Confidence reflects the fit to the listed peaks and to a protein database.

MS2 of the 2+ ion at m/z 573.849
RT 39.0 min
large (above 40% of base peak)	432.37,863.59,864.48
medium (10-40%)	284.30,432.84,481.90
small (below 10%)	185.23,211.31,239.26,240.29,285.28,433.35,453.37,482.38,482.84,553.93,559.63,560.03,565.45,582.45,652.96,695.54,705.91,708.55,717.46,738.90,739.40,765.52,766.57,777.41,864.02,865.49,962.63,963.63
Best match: ALVPAIEALLH
Confidence: 0.99
Modified residues: none; Chemical formula: C54H91N13O14; Calculated mass: 1145.6808 Da; Share of listed intensity explained: 64%; Backbone bonds with an ion: 6 of 10; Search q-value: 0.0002; Organism: Bifidobacterium longum
Annotation:
mz,ion
185.23,b2
284.30,b3
432.37,y8^2
453.37,y4
481.90,y9^2
565.45,b6
582.45,y5
695.54,y6
765.52,b8
863.59,y8
962.63,y9
963.63,y9+i

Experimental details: Organisms in this study: Bifidobacterium longum subsp. infantis and Bifidobacterium longum subsp. infantis ATCC 15697 = JCM 1222 = DSM 20088. Sample details: strain: ATCC 15697 (UMA 272); material: cells; medium: modified MRS with L-cysteine 0.03% only; time: mid-exponential phase. Proteins were subjected to digestion with trypsin. The instrument was Orbitrap Fusion. Expect fragment mass errors of up to 0.5 m/z.